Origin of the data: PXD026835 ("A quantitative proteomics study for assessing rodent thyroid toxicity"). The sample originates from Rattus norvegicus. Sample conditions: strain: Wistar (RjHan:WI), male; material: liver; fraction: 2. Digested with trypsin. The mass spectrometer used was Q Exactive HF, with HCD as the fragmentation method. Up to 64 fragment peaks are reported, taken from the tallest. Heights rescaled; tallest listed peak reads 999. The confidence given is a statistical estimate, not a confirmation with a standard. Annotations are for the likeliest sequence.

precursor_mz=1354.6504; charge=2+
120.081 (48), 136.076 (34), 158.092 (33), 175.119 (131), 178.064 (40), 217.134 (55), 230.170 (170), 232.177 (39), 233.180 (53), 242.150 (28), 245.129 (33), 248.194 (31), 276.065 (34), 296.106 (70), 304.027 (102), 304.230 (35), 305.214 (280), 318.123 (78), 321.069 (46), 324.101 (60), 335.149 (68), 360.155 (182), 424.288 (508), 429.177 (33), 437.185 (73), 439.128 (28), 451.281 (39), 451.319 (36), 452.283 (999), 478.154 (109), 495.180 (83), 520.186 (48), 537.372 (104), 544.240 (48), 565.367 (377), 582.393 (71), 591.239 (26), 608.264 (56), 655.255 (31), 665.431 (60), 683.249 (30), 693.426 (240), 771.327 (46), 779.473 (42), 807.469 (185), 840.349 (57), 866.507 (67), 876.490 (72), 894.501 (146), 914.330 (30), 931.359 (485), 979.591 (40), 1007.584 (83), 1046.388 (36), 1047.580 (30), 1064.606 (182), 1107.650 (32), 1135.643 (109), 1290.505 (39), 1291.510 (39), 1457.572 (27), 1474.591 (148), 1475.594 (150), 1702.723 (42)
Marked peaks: {"175.12": "y1 +R", "335.15": "y2 +C(+57.02)", "495.18": "y3 +C(+57.02)", "608.26": "y4 +L", "771.33": "y5 +Y", "931.36": "y6 +C(+57.02)", "1046.39": "y7 +D", "1290.51": "y9 +PF", "1474.59": "y11 +PS", "452.28": "b1 +(+304.21)-F", "565.37": "b2 +L", "693.43": "b3 +Q", "807.47": "b4 +N", "894.50": "b5 +S", "1007.58": "b6 +L", "1064.61": "b7 +G", "1135.64": "b8 +A", "158.09": "y1-NH3", "318.12": "y2-NH3", "478.15": "y3-NH3", "591.24": "y4-NH3", "914.33": "y6-NH3", "1457.57": "y11-NH3", "876.49": "b5-H2O", "1047.58": "b7-NH3", "424.29": "a1", "537.37": "a2", "665.43": "a3", "779.47": "a4", "866.51": "a5", "979.59": "a6", "1107.65": "a8", "217.13": "int(PF-CO)", "242.15": "int(LQ)", "245.13": "int(PF)", "276.07": "int(DC(+57.02))", "296.11": "int(C(+57.02)Y-CO)", "321.07": "int(C(+57.02)C(+57.02))", "324.10": "int(C(+57.02)Y)", "360.16": "int(PFD)", "437.19": "int(C(+57.02)YL)", "439.13": "int(DC(+57.02)Y)", "520.19": "int(PFDC(+57.02))", "544.24": "int(PSPFD)", "683.25": "int(PFDC(+57.02)Y)", "120.08": "imm. F", "136.08": "imm. Y", "305.21": "intact tag", "1291.51": "y9 13C", "1475.59": "y11 13C"}
Peptide matches:
1. (+304.21)-FLQNSLGAVPSPFDC(+57.02)YLC(+57.02)C(+57.02)R 99%
Error: -0.7 ppm
Matched intensity: 88%
Cleavages seen: 17 of 19
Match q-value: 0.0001
Order not shown by the fragments: P10-S11, P12-F13